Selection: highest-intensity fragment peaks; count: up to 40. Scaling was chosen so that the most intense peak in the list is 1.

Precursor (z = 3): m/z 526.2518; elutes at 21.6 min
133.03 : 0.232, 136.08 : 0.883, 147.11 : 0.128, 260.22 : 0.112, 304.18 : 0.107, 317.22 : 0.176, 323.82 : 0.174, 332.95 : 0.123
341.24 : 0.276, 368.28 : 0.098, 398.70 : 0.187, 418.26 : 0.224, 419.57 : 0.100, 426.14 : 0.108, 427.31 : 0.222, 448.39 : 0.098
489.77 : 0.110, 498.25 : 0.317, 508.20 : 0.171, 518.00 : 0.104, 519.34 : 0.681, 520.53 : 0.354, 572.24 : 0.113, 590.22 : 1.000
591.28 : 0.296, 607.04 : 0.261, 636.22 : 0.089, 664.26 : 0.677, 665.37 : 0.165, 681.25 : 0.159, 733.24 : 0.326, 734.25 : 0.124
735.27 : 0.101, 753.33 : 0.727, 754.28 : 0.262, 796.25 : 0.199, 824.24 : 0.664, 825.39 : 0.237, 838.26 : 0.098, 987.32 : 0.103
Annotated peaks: {"imm. Y": 136.08, "y_1": 147.11, "y_2": 260.22, "b_2": 304.18, "y_3": 317.22, "b_6++": 332.95, "y_7-H2O++": 368.28, "y_4": 418.26, "y_8-H2O++": 448.39, "y_5": 519.34, "y_6": 590.22, "y_6 13C": 591.28, "b_6": 664.26, "b_6 13C": 665.37, "y_7": 753.33, "y_7 13C": 754.28, "b_7": 824.24, "b_7 13C": 825.39, "b_8": 987.32}
Best candidate: FRTDSGC(+57.02)YATTGLK, 0.99
Elemental formula: C67H105N19O23S
Precursor error: -1.0 ppm
Matched intensity: 64%
Backbone bonds with an ion: 9 of 13
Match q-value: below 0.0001
Species: Homo sapiens
Neutral mass: 1575.734 Da
Order not shown by the fragments: F1-R2, T3-G6

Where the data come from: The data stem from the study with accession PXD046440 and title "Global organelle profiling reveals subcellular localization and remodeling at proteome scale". The study's record names Homo sapiens and Human coronavirus OC43. Sample details: strain: HEK293; material: cells. The digest was prepared with trypsin. Acquired on Orbitrap Fusion Lumos with HCD. The fragment scans are low resolution (about ±0.5 m/z).